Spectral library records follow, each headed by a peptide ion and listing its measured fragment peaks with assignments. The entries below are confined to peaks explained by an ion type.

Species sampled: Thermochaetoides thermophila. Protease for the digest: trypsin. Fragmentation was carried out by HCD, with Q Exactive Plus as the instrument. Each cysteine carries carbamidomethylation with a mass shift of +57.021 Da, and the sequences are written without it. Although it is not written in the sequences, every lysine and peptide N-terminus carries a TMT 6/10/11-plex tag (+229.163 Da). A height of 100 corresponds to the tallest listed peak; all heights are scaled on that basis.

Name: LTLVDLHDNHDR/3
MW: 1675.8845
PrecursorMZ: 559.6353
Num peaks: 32
110.071 48 H immonium
175.119 27 y1
223.155 3 int(LH-CO)
230.170 15 cleaved tag
251.150 7 int(LH)
253.092 6 int(HD)
290.145 4 y2
315.258 3 a1
343.253 9 b1
367.135 3 int(HDN)
388.657 3 y6-NH3^2
397.169 36 y6^2
427.205 5 y3
444.301 17 b2
453.712 18 y7^2
524.220 4 y4-NH3
529.389 4 a3
541.247 28 y4
553.631 4 parent-H2O^3
553.961 5 parent-NH3^3
557.385 32 b3
568.829 6 b8^2
639.248 7 y5-NH3
656.274 55 y5
656.453 12 b4
751.891 6 b11^2
771.480 100 b5
793.332 24 y6
856.569 3 a6
884.565 18 b6
906.418 5 y7
1021.444 8 y8
Confidence: 99%

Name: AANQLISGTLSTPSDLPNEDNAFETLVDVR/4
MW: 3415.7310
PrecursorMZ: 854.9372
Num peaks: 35
120.081 19 F immonium
175.118 22 y1
212.102 12 int(PN)
230.170 22 cleaved tag
274.187 78 y2
282.108 9 int(PSD-H2O)
300.118 46 int(PSD)
341.145 9 int(PNE)
372.243 9 b2
389.213 20 y3
401.166 7 int(TPSD)
413.203 13 int(PSDL)
456.172 11 int(PNED)
486.286 12 b3
488.281 13 y4
570.213 7 int(PNEDN)
601.366 11 y5
614.344 93 b4
641.251 9 int(PNEDNA)
702.414 34 y6
727.429 100 b5
809.889 10 y14^2
831.457 36 y7
840.513 65 b6
927.547 20 b7
978.523 54 y8
984.566 12 b8
1015.984 7 y18^2
1049.558 17 y9
1067.602 24 b9-H2O
1085.613 19 b9
1163.602 13 y10
1198.696 11 b10
1278.629 12 y11
1618.766 12 y14
Confidence: 99%

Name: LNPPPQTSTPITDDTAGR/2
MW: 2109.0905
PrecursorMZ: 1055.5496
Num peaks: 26
230.169 55 cleaved tag
315.259 17 a1
343.253 43 b1
404.223 28 y4
429.302 19 a2
457.296 100 b2
519.252 21 y5
554.348 35 b3
730.355 6 y14^2
730.856 6 y14^2 13C
735.327 9 y7
778.880 53 y15^2
818.403 5 y16-H2O^2
827.406 50 y16^2
884.432 5 y17^2
945.464 24 y9
1046.538 15 parent-H2O^2
1047.040 37 parent-NH3^2
1133.539 12 y11
1165.633 12 b9
1234.575 6 y12
1459.701 27 y14
1556.749 31 y15
1636.777 6 y16-NH3
1653.804 51 y16
1767.839 9 y17
Confidence: 99%